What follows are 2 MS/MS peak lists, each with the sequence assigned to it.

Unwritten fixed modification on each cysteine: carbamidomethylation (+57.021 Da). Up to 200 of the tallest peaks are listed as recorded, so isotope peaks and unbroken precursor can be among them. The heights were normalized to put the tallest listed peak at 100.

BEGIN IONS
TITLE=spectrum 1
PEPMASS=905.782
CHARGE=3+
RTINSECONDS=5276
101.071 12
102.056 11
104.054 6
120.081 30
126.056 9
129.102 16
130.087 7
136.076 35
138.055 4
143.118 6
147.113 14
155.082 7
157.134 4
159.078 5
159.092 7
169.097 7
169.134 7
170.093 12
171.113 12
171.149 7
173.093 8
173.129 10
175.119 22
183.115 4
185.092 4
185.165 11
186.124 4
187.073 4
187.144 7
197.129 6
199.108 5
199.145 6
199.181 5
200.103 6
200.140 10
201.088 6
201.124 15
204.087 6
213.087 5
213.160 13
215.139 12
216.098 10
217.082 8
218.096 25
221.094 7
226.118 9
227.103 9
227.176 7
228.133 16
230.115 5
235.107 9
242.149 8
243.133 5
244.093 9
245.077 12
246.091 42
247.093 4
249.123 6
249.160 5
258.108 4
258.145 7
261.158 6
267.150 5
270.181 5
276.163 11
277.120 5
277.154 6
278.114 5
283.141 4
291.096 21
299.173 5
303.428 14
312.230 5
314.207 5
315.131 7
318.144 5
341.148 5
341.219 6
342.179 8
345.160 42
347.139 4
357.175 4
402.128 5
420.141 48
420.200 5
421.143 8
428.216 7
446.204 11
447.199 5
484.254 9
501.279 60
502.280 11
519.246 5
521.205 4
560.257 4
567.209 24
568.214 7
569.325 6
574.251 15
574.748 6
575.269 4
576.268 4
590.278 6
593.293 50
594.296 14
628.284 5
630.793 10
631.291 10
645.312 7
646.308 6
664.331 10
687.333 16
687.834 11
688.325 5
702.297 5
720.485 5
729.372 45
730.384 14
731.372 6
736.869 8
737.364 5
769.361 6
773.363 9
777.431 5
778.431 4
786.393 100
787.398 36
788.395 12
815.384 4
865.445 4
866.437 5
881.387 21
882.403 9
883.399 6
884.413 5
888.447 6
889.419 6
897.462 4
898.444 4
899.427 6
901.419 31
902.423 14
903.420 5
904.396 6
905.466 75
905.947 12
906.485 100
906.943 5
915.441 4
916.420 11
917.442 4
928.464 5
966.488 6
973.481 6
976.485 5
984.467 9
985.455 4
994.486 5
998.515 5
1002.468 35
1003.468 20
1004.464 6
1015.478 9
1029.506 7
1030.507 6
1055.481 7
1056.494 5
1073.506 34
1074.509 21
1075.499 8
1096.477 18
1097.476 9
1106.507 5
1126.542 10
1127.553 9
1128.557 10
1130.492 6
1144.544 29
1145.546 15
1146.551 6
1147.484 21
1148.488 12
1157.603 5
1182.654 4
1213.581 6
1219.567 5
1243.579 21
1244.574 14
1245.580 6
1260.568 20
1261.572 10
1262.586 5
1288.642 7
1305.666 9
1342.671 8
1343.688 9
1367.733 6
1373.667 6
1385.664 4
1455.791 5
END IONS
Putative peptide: NMITGAAQMDGGILVVSAPDGPM(ox)PQTK [high, 85%]
Peak annotations: 101.071 immonium Q | 104.054 immonium M | 129.102 y1-18 | 130.087 y1-17 | 147.113 y1 | 218.096 a2 | 228.133 y4-18(2+) | 246.091 b2 | 247.093 b2 13C | 769.361 b8-18 | 786.393 y24(3+) | 889.419 y8 | 1126.542 y11-18 | 1127.553 y11-18 13C | 1128.557 y23(2+) | 1144.544 y11 | 1145.546 y11 13C | 1146.551 y11 13C2 | 1147.484 b12 | 1148.488 b12 13C | 1243.579 y12 | 1244.574 y12 13C | 1245.580 y12 13C2 | 1260.568 b13 | 1261.572 b13 13C | 1262.586 b13 13C2 | 1342.671 y13 | 1373.667 b14

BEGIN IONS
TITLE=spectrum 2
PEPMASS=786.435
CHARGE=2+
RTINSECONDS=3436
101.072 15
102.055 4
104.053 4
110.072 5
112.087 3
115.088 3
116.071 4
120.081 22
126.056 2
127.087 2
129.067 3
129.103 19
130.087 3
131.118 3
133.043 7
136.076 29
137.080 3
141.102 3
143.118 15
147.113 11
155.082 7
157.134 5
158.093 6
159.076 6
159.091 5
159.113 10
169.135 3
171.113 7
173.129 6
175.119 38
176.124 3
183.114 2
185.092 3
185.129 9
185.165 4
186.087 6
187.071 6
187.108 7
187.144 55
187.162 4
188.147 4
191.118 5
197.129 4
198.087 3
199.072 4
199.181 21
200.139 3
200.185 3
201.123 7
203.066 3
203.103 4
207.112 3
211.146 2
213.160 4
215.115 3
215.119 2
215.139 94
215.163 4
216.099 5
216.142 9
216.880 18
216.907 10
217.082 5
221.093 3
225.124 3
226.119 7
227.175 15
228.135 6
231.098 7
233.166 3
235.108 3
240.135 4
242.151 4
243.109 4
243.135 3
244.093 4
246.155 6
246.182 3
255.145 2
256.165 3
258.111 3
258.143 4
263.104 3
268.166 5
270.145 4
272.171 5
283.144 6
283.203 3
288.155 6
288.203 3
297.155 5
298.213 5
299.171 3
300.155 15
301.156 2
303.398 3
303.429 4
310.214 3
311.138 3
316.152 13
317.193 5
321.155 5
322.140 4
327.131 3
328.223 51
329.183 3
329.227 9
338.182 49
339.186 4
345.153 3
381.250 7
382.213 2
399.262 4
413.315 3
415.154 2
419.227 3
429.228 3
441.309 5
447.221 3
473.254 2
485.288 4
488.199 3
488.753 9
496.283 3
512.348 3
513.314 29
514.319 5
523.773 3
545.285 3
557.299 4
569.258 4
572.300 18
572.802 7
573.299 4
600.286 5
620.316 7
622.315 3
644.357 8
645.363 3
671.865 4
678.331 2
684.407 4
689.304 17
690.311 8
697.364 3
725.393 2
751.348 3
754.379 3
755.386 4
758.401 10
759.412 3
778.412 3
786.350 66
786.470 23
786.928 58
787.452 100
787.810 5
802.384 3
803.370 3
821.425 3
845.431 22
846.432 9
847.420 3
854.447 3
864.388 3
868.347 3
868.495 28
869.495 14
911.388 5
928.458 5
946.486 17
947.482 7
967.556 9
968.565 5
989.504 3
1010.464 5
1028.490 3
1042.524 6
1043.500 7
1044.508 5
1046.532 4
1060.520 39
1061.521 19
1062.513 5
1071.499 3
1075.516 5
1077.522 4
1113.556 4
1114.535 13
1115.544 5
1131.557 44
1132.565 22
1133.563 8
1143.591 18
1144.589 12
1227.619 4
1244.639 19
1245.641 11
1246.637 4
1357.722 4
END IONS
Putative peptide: TIIIANTSNMPVAAR [very high, 99%]
Peak annotations: 104.053 immonium M | 112.087 immonium R-17 | 143.118 internal-VA-28 | 157.134 internal-IA-28 | 158.093 y1-17 | 171.113 internal-VA | 175.119 y1 | 176.124 y1 13C | 185.129 internal-IA | 186.087 internal-AN | 187.144 a2 | 188.147 a2 13C | 197.129 b2-18 | 198.087 internal-NT-18 | 199.181 internal-II-28 | 200.185 internal-II-28 13C | 215.139 b2 | 216.099 internal-NT | 216.142 b2 13C | 227.175 internal-II | 242.151 internal-VAA | 246.155 y2 | 268.166 internal-PVA | 298.213 internal-IIA | 299.171 internal-IAN | 310.214 b3-18 | 317.193 y3 | 328.223 b3 | 329.227 b3 13C | 413.315 a4 | 441.309 b4 | 496.283 y5-17 | 512.348 b5 | 513.314 y5 | 514.319 y5 13C | 644.357 y6 | 645.363 y6 13C | 758.401 y7 | 845.431 y8 | 846.432 y8 13C | 946.486 y9 | 947.482 y9 13C | 1042.524 b10-17 | 1043.500 y10-17 | 1044.508 y10-17 13C | 1060.520 y10 | 1061.521 y10 13C | 1113.556 y11-18 | 1114.535 y11-17 | 1115.544 y11-17 13C | 1131.557 y11 | 1132.565 y11 13C | 1133.563 y11 13C2 | 1227.619 y12-17 | 1244.639 y12 | 1245.641 y12 13C | 1246.637 y12 13C2 | 1357.722 y13

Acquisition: The peptides come from proteins digested with trypsin. Fragmentation technique: HCD.